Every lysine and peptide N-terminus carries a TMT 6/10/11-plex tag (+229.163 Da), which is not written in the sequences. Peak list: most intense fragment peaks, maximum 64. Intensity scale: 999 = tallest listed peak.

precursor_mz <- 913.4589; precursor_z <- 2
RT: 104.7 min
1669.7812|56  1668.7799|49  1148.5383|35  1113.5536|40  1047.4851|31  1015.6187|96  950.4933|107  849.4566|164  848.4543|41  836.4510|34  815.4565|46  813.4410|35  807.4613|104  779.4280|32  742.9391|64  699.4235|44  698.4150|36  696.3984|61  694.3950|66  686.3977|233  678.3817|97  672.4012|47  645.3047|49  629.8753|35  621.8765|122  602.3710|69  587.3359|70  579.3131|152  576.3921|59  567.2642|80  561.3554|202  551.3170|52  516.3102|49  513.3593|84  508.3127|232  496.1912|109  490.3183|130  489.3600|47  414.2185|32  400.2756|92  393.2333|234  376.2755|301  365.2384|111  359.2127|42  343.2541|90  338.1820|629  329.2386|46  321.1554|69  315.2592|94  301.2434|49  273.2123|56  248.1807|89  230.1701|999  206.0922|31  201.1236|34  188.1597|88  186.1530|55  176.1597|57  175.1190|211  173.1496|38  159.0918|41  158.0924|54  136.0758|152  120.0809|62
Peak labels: {"F immonium": 120.0809, "Y immonium": 136.0758, "y1-NH3": 158.0924, "W immonium": 159.0918, "y1": 175.1190, "intact tag": 230.1701, "y2-NH3": 321.1554, "y2": 338.1820, "a1": 365.2384, "b1": 393.2333, "a2": 551.3170, "b2": 579.3131, "b3": 678.3817, "b4": 779.4280, "b5": 836.4510, "b6": 950.4933, "y8": 1047.4851, "b7": 1113.5536, "y9": 1148.5383}
Proposed sequence: YWVTGNYIFDYR
Conf.: 99%
Lower-ranked matches: nothing close
Mods: only the fixed ones | Chemical formula: C86[13C]4H121N18[15N]O22 | Precursor mass error: -0.3 ppm | Explained intensity: 46% | Backbone bonds with an ion: 9 of 11 | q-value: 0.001 | Protein match: Crossveinless d (cv-d, Q9VF24) | Residues: 627-638 | Species: Drosophila melanogaster | Precursor neutral mass: 1824.903 Da

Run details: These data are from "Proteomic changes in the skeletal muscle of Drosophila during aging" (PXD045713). Derived from Drosophila melanogaster. Experimental condition: run type: fraction series; strain: w1118; material: thorax (skeletal muscle), male; mixed conditions: age 1 week and 8 weeks; fraction: 15. enzyme=trypsin. Acquisition: HCD on Orbitrap Fusion.